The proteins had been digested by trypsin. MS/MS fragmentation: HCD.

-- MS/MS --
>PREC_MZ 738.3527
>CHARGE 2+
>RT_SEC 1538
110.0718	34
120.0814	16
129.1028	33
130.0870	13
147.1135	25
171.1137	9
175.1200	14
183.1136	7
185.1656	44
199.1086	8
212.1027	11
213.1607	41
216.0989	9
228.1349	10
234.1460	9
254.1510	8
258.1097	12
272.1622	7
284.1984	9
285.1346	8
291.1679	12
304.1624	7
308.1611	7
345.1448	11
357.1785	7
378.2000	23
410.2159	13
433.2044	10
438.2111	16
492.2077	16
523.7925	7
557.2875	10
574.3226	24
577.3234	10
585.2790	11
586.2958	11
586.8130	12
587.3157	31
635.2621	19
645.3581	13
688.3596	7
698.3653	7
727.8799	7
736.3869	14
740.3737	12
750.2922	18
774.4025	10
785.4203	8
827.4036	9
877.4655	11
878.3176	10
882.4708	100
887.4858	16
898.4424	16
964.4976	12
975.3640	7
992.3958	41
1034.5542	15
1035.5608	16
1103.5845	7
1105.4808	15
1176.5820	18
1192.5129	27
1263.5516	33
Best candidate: VLASLNQDSDEER (confidence 0.99)
Modified residues: none
Formula: C59H98N18O26
Calculated mass: 1474.6900 Da
Precursor error: +0.6 ppm
Explained intensity: 29%
Bond coverage: 9 of 12
Precursor neutral mass: 1474.691 Da
Fragment matches: 175.12 = y1 | 304.16 = y2 | 433.20 = y3 | 635.26 = y5 | 750.29 = y6 | 992.40 = y8 | 1105.48 = y9 | 1192.51 = y10 | 1263.55 = y11 | 213.16 = b2 | 284.20 = b3 | 975.36 = y8-NH3 | 185.17 = a2 | 254.15 = internal-LAS-H2O | 272.16 = internal-LAS
Likely interfering peptide: FSQEVPPTPGQSAK, 2+, precursor 736.87. Ions: 147.11 = y1 | 492.21 = b4 | 587.32 = y6 | 785.42 = y8 | 882.47 = y9